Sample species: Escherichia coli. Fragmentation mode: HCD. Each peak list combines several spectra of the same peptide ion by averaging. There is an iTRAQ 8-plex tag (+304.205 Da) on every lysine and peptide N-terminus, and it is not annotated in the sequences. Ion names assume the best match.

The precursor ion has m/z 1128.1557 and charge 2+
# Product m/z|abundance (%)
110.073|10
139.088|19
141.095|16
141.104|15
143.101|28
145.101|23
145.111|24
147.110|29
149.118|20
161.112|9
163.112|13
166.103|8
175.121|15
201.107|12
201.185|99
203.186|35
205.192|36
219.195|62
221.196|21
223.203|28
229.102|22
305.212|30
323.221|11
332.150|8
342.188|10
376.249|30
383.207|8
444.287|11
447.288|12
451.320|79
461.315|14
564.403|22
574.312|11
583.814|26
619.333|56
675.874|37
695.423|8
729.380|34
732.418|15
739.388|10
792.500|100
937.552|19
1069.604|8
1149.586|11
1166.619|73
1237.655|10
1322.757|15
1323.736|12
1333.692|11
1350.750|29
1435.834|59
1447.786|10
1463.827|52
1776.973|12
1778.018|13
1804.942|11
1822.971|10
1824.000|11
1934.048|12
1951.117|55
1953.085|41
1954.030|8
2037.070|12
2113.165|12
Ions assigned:
451.320 → y1 +K
564.403 → y2 +L
792.500 → y4 +PM
461.315 → b1 +R
695.423 → b3 +FS
937.552 → b5 +LE
1166.619 → b8 +GGD
583.814 → b8^2+
1237.655 → b9 +A
619.333 → b9^2+
1350.750 → b10 +L
675.874 → b10^2+
1463.827 → b11 +I
732.418 → b11^2+
1776.973 → y14-H2O
1149.586 → b8-NH3
1333.692 → b10-NH3
1322.757 → a10
1435.834 → a11
342.188 → internal-IPM
305.212 → intact tag
Proposed peptide: RFSLEGGDALIPMLK
Posterior probability: 0.99
PTMs: only the fixed ones | Backbone bonds with an ion: 9 of 14 | Protein match: 2-oxoglutarate dehydrogenase E1 component (sucA, P0AFG3) | Location: 226-240 | Taxon: Escherichia coli | Residues whose order the peaks leave open: F2-S3, L4-E5, G6-D8, P12-M13